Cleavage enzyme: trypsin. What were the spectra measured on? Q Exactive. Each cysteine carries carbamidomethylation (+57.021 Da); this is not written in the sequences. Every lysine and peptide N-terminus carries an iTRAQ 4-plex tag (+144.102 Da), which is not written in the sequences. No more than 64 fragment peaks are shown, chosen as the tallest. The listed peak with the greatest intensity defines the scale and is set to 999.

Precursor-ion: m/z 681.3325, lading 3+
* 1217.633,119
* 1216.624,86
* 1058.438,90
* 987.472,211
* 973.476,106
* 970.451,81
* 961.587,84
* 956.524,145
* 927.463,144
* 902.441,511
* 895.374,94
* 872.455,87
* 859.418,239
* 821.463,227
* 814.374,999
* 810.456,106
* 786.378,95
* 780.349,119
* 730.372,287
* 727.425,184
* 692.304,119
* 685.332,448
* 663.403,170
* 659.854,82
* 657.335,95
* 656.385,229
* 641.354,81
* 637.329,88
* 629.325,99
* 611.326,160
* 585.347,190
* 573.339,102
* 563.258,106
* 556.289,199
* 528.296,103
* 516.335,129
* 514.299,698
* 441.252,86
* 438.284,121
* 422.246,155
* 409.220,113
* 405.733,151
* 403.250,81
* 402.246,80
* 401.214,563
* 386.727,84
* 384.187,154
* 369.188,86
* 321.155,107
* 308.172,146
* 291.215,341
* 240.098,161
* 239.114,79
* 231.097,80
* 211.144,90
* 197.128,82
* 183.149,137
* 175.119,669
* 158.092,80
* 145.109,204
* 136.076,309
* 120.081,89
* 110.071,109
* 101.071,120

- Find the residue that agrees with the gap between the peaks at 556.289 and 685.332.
  Subtraction gives 129.043, which matches the residue mass of glutamate (E) (129.043).

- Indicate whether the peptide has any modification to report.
  None.

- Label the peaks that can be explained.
  Imm-Q at 101.071, Imm-F at 120.081, Imm-Y at 136.076, whole tag at 145.109, y1-NH3 at 158.092, y1 at 175.119, int IP-CO at 183.149, int IP at 211.144, int ET at 231.097, b1 at 308.172, y3-NH3 at 384.187, y3 at 401.214, b2 at 409.220, y4 at 514.299, a3 at 528.296, b3 at 556.289, y5 at 629.325, a4 at 657.335, b4 at 685.332, y6 at 730.372, a5 at 786.378, b5 at 814.374, y7 at 859.418, b6 at 927.463, y8-NH3 at 970.451, y8 at 987.472

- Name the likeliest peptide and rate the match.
  YTFEEIQQETDIPER (0.99)

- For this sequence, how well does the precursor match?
  The calculated value is m/z 681.3327, and the resulting error is -0.3 ppm.

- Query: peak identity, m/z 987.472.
  That peak, m/z 987.472, is y8: the last 8 residues (QETDIPER), charge 1+.